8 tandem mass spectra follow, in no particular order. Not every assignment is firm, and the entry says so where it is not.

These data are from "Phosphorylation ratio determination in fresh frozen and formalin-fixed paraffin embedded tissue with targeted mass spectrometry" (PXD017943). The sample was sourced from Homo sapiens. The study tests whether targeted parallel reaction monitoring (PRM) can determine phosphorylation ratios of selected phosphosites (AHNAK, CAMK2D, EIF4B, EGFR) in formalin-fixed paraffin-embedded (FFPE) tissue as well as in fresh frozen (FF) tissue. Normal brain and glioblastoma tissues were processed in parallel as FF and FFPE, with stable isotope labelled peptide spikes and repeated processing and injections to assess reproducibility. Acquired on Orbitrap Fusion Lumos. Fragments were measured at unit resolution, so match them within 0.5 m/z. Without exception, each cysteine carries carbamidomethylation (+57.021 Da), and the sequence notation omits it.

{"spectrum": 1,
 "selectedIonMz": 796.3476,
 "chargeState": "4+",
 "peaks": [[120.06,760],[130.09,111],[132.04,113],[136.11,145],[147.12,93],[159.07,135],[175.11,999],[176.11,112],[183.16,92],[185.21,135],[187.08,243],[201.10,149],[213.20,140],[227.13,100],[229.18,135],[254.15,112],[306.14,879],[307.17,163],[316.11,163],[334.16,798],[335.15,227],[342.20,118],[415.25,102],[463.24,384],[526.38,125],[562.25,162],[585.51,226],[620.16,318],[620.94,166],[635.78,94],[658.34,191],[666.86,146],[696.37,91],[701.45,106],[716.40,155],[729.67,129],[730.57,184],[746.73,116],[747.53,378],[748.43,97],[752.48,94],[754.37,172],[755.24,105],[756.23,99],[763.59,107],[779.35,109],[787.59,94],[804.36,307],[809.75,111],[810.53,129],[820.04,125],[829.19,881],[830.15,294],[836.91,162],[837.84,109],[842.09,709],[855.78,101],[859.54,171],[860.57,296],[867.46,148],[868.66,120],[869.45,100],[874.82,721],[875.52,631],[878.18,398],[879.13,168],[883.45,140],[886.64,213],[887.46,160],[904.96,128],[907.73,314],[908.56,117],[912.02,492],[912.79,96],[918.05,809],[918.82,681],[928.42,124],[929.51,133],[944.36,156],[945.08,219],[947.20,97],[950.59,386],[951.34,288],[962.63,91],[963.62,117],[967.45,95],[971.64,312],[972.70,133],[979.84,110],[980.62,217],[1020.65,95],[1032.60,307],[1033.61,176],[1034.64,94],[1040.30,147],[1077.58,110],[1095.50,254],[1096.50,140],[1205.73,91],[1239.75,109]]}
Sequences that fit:
- FWEVISDEHGIDPTGS(ph)YHGDSDLQLER (favoured)
- FWEVISDEHGIDPT(ph)GSYHGDSDLQLER (outside chance)
These differ only in where the modification sits.
Peaks accounted for, taking the likeliest candidate: immonium F at 120.06, immonium Y at 136.11, immonium W at 159.07, y1 at 175.11, a2 at 306.14, b2 at 334.16, b3 at 463.24, b4 at 562.25, y5 at 658.34, y11++ at 666.86, b13++ at 763.59, b21+++ or y22-H3PO4+++ at 804.36, y14++ or y15-H3PO4++ at 829.19, y7 at 860.57, y23+++ or y24-H3PO4+++ at 874.82, y15++ at 878.18, y24+++ at 907.73, y25+++ at 950.59, y18-H3PO4++ at 971.64, y18++ at 1020.65, y9 at 1032.60, y9 isotope at 1033.61, b21++ or y22-H3PO4++ at 1205.73

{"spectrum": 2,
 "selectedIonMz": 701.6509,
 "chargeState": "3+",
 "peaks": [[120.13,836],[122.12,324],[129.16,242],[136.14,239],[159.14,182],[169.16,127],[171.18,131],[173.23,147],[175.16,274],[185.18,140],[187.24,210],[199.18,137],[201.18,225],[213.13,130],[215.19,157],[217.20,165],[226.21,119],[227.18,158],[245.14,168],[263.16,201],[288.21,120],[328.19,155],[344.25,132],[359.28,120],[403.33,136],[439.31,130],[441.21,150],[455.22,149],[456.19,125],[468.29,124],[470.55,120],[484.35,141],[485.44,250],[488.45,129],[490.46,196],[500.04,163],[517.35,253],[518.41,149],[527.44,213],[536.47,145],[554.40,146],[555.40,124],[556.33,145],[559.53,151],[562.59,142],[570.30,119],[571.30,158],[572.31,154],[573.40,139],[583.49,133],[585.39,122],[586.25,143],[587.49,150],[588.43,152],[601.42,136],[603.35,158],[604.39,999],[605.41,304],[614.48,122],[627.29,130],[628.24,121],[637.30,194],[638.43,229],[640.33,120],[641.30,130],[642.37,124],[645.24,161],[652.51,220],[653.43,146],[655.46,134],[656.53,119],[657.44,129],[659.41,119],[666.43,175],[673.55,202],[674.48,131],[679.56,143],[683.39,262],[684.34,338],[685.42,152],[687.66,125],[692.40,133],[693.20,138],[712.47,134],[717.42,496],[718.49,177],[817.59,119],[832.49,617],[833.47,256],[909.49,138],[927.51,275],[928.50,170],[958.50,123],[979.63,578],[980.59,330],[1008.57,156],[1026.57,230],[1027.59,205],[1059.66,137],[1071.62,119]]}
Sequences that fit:
- GTGGVDTAAT(ph)GGVFDISNLDR (probable)
Peaks accounted for: immonium F at 120.13, b2 at 159.14, y1 at 175.16, y3 at 403.33, y4 at 517.35, b7-H2O at 570.30, b14-H3PO4++ at 587.49, y5 at 604.39, y5 isotope at 605.41, b8 at 659.41, y12++ at 687.66, y6 at 717.42, y6 isotope at 718.49, y7 at 832.49, y7 isotope at 833.47, b12-H3PO4 at 927.51, b12-H3PO4 isotope at 928.50, y8 at 979.63, y8 isotope at 980.59, b13-H3PO4 at 1026.57

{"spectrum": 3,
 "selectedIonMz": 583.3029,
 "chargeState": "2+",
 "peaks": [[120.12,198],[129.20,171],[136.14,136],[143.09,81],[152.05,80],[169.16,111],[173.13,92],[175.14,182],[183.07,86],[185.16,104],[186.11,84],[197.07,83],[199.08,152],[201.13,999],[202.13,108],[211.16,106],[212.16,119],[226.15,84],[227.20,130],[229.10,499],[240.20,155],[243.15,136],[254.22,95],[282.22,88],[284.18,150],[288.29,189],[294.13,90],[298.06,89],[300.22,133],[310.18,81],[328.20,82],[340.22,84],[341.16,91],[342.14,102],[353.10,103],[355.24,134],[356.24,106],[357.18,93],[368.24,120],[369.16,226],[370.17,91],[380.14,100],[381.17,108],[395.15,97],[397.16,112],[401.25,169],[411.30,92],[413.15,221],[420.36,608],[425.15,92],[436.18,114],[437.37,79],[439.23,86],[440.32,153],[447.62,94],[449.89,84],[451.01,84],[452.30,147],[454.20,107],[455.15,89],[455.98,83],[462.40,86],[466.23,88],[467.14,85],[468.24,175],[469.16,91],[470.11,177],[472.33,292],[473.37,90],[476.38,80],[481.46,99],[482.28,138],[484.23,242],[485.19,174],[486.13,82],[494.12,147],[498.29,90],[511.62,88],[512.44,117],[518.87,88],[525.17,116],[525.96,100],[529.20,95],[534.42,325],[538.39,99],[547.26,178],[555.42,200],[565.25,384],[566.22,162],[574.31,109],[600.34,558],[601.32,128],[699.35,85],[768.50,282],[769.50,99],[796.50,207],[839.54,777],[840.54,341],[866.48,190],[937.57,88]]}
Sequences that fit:
- DLAS(ph)VQALLR (secure)
Peaks accounted for: y1 at 175.14, a2 at 201.13, b2-H2O at 211.16, b2 at 229.10, b3-H2O at 282.22, y2 at 288.29, b3 at 300.22, b4-H3PO4 at 369.16, y3 at 401.25, y8-H3PO4++ at 420.36, b4 at 467.14, b5-H3PO4 at 468.24, y4 at 472.33, y4 isotope at 473.37, parent-H3PO4++ at 534.42, parent-H2O++ at 574.31, y5 at 600.34, y5 isotope at 601.32, y7-H3PO4 at 768.50, y7-H3PO4 isotope at 769.50, y8-H3PO4 at 839.54, y8-H3PO4 isotope at 840.54, y7 at 866.48, y8 at 937.57

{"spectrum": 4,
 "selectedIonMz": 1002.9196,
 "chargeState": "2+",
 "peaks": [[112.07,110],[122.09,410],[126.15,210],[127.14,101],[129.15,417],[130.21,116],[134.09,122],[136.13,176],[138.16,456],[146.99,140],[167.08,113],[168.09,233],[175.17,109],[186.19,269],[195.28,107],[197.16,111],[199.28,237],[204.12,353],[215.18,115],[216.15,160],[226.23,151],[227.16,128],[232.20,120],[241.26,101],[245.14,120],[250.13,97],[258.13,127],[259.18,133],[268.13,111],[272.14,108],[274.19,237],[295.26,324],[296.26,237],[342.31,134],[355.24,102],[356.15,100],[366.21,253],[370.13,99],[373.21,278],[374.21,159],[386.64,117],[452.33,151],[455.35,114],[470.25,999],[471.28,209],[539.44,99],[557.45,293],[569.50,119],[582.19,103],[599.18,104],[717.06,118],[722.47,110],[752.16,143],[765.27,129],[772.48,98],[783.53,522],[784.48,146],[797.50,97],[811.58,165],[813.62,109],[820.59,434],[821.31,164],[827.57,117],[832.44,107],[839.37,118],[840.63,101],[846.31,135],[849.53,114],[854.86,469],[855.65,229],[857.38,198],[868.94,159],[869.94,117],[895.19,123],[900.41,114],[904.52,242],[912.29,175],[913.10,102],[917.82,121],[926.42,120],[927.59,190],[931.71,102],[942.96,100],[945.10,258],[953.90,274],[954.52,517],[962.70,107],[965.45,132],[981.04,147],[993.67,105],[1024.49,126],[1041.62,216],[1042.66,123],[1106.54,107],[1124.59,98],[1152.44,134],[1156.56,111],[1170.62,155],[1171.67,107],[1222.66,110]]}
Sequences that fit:
- TPS(ph)PKEEDEEPESPPEK (probable)
Peaks accounted for: y1-H2O at 129.15, b2 at 199.28, b3 at 366.21, y3 at 373.21, y4-H2O at 452.33, y4 at 470.25, y4 isotope at 471.28, y5-H2O at 539.44, y5 at 557.45, y7 at 783.53, y7 isotope at 784.48, y14++ at 820.59, b7-NH3 at 832.44, b7 at 849.53, y15-H3PO4++ at 854.86, y9 at 1041.62, y9 isotope at 1042.66, b10-H3PO4 at 1124.59, y10 at 1156.56, b10 at 1222.66

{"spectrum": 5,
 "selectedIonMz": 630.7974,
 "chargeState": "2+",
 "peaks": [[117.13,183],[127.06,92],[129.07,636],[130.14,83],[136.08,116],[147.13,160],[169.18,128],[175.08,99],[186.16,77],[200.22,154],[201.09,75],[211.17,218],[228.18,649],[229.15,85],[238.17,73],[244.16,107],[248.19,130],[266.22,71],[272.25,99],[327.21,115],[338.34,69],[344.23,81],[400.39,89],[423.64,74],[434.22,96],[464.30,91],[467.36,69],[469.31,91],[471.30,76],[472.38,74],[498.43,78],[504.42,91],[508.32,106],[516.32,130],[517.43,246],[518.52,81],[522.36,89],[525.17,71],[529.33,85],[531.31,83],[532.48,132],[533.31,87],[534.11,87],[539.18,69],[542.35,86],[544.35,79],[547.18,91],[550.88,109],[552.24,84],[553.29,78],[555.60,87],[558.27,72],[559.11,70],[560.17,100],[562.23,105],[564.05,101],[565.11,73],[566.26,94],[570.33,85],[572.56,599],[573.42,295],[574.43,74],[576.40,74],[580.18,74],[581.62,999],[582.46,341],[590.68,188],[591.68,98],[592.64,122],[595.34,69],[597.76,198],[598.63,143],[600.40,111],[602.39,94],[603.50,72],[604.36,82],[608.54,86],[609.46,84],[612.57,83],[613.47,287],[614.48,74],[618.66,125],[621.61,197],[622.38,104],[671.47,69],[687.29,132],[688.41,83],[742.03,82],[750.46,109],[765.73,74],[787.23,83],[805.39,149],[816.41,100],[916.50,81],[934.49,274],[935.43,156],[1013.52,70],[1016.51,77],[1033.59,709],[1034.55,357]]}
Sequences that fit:
- VQVEY(ph)KGETK (secure)
Peaks accounted for: y1-H2O at 129.07, y1 at 147.13, a2 at 200.22, b2-NH3 at 211.17, b2 at 228.18, y2 at 248.19, b3 at 327.21, y4 at 434.22, y8++ at 517.43, y5-H2O at 544.35, y5 at 562.23, y9++ at 581.62, y6 at 805.39, y7 at 934.49, y7 isotope at 935.43, b8 at 1013.52, y8-NH3 at 1016.51, y8 at 1033.59, y8 isotope at 1034.55

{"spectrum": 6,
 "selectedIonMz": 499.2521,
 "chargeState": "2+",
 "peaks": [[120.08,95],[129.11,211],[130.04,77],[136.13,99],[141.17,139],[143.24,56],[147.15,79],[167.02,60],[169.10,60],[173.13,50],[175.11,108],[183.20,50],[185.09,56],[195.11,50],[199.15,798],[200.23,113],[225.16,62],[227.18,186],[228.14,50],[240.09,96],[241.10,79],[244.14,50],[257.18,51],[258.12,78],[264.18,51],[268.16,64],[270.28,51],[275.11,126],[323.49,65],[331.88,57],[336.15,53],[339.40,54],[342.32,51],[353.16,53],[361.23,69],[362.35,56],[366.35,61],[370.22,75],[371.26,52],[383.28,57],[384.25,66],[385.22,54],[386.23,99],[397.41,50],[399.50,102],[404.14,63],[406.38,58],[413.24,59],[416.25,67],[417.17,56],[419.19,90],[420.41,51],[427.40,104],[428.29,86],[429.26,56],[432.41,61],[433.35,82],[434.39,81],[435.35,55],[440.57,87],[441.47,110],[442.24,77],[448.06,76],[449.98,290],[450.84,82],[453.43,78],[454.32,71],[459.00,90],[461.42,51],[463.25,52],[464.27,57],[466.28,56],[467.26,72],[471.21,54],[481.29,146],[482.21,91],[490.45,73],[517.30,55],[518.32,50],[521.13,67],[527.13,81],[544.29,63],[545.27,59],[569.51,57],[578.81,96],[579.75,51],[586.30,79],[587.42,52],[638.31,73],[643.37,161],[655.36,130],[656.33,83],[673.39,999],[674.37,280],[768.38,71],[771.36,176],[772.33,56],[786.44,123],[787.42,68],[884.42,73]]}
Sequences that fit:
- IISS(ph)IEQK (favoured)
- IIS(ph)SIEQK (outside chance)
These differ only in where the modification sits.
Peaks accounted for, taking the likeliest candidate: y1-H2O at 129.11, y1 at 147.15, a2 at 199.15, b2 at 227.18, y2-H2O at 257.18, y2 at 275.11, b4-H3PO4 at 383.28, y3-H2O or y6++ at 386.23, y3 at 404.14, b4-H2O at 463.25, b4 at 481.29, y4 at 517.30, y5-H3PO4 at 586.30, y6-H3PO4 at 673.39, y6-H3PO4 isotope at 674.37, y6 at 771.36, y6 isotope at 772.33, y7-H3PO4 at 786.44, y7-H3PO4 isotope at 787.42, y7 at 884.42

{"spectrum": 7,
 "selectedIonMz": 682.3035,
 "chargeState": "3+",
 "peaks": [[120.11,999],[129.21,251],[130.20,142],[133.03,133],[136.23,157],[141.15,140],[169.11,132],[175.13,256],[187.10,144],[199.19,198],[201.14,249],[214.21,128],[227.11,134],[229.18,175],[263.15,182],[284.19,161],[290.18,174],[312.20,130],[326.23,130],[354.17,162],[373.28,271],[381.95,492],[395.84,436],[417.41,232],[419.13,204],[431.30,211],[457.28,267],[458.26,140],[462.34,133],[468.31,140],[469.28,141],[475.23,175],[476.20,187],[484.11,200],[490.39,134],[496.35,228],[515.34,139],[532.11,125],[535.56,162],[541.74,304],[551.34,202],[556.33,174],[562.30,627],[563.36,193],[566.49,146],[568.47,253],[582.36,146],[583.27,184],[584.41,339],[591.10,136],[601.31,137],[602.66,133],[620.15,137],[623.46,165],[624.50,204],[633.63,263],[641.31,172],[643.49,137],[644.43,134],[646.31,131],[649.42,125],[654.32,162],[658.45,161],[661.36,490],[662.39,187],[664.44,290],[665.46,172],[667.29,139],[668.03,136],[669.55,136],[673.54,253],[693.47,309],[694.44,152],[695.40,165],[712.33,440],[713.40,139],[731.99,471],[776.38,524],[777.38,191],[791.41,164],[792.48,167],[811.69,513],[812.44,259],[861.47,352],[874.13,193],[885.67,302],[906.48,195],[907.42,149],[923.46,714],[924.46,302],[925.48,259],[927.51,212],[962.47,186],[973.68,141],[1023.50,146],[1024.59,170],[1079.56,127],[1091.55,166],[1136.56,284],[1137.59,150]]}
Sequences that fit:
- GT(ph)GGVDTAAVGGVFDVSNADR (favoured)
- GTGGVDT(ph)AAVGGVFDVSNADR (outside chance)
These differ only in where the modification sits.
Peaks accounted for, taking the likeliest candidate: immonium F at 120.11, y1 at 175.13, y2 at 290.18, b5-H3PO4 at 354.17, y4-H2O at 457.28, b6-H3PO4 at 469.28, y4 at 475.23, y5 at 562.30, y5 isotope at 563.36, b8-H3PO4 at 641.31, y6 at 661.36, y6 isotope at 662.39, b9-H3PO4 at 712.33, b9-H3PO4 isotope at 713.40, y7 at 776.38, y7 isotope at 777.38, y8 at 923.46, y8 isotope at 924.46, b12 at 1023.50, y10 at 1079.56, y11 at 1136.56, y11 isotope at 1137.59

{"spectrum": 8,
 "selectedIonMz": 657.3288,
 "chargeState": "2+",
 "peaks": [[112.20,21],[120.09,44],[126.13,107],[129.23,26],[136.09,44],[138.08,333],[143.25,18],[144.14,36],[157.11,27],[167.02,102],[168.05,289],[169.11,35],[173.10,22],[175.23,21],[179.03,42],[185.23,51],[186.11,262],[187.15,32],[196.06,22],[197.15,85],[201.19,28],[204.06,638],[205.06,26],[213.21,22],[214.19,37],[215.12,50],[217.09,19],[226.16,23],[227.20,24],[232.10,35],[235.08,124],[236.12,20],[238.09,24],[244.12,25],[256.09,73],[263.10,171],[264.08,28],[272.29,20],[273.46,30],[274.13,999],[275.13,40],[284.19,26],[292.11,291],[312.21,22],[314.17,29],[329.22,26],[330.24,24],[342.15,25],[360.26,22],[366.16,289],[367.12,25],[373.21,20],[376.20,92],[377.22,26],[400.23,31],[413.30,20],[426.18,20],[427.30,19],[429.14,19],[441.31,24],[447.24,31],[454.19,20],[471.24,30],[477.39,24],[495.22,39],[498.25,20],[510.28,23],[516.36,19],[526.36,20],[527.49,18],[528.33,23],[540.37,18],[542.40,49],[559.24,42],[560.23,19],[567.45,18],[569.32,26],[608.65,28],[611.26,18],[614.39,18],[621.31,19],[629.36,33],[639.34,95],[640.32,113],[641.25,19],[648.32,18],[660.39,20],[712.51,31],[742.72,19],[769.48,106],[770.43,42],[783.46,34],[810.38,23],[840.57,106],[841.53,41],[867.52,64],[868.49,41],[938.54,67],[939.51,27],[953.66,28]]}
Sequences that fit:
- DFLAGGIAAAIS(ph)K (secure)
Peaks accounted for: immonium F at 120.09, a2 at 235.08, b2 at 263.10, y2 at 314.17, y3-H3PO4 at 329.22, b3 at 376.20, y4-H3PO4 at 400.23, b4 at 447.24, y5-H3PO4 at 471.24, y4 at 498.25, y6-H3PO4 at 542.40, y5 at 569.32, y6 at 640.32, y6 isotope at 641.25, y8-H3PO4 at 712.51, y9-H3PO4 at 769.48, y9-H3PO4 isotope at 770.43, y8 at 810.38, y10-H3PO4 at 840.57, y10-H3PO4 isotope at 841.53, y9 at 867.52, y9 isotope at 868.49, y10 at 938.54, y10 isotope at 939.51, y11-H3PO4 at 953.66